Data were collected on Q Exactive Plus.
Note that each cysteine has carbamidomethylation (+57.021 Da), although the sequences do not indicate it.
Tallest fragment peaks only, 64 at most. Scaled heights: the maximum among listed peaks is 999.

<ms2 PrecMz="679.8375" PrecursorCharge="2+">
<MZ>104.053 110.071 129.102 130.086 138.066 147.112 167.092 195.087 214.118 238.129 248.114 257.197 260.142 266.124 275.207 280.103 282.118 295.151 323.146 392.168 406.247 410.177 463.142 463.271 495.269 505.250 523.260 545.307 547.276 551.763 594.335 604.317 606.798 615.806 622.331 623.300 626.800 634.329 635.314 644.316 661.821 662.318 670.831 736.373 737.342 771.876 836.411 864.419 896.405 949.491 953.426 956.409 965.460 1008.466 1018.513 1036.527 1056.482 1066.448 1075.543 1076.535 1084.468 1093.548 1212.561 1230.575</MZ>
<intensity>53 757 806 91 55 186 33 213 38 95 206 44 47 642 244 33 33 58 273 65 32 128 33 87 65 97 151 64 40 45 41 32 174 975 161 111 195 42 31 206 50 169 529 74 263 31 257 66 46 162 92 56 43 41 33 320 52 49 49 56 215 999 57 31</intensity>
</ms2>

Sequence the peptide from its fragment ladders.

Precursor: m/z 679.8375; charge: 2+; neutral mass: 1357.660 Da.

Series: y; read from: C-terminus; start: water plus a proton (19.018):
y1 147.112: +128.094 = K
y2 275.207: +128.095 = K
y3 406.247: +131.040 = M
y4 463.271: +57.024 = G
y5 623.300: +160.029 = C(+57.02)
y6 737.342: +114.042 = N
y7 836.411: +99.069 = V
y8 949.491: +113.080 = L/I
y9 1036.527: +87.036 = S
y10 1093.548: +57.021 = G
The whole peptide (MH+) lies 265.12 above the last y ion, matching possibly H + Q

b-ion series, N-terminus onward, starting at 1.007 (a proton):
b 266.124: +265.117 = possibly H + Q
b 323.146: +57.022 = G
b 410.177: +87.031 = S
b 523.260: +113.083 = L/I
b 622.331: +99.071 = V
b 736.373: +114.042 = N
b 896.405: +160.032 = C(+57.02)
b 953.426: +57.021 = G
b 1084.468: +131.042 = M
b 1212.561: +128.093 = K
Going from the last b ion to the whole peptide (MH+ minus water): 128.10 = K

From these steps alone: [gap 265.117]GSLVNCGMKK. Mass does not tell L from I, so L stands for either.

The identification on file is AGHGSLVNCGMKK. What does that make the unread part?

AGH accounts for the 265.117 gap (calc. 265.117).
Peptide mass: 1357.659 Da (calculated).

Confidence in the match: high
Marked peaks: imm(M) = 104.053, imm(H) = 110.071, y1-H2O = 129.102, y1-NH3 = 130.086, y1 = 147.112, int. GH-CO = 167.092, int. GH = 195.087, int. VN = 214.118, a3 = 238.129, b3-H2O = 248.114, y2-H2O = 257.197, int. MK = 260.142, b3 = 266.124, y2 = 275.207, int. HGS = 282.118, a4 = 295.151, b4 = 323.146, b5-H2O = 392.168, y3 = 406.247, b5 = 410.177, int. NCGM = 463.142, y4 = 463.271, a6 = 495.269, b6-H2O = 505.250, b6 = 523.260, y10^2 = 547.276, a7 = 594.335, b7-H2O = 604.317, y11^2 = 615.806, b7 = 622.331, y5 = 623.300, y12-H2O^2 = 635.314, y12^2 = 644.316, precursor-H2O^2 = 670.831, b8 = 736.373, y6 = 737.342, y7 = 836.411, b9 = 896.405, y8 = 949.491, b10 = 953.426, y9-H2O = 1018.513, y9 = 1036.527, a11 = 1056.482, b11-H2O = 1066.448, y10-H2O = 1075.543, y10-H2O isotope = 1076.535, b11 = 1084.468, y10 = 1093.548, b12 = 1212.561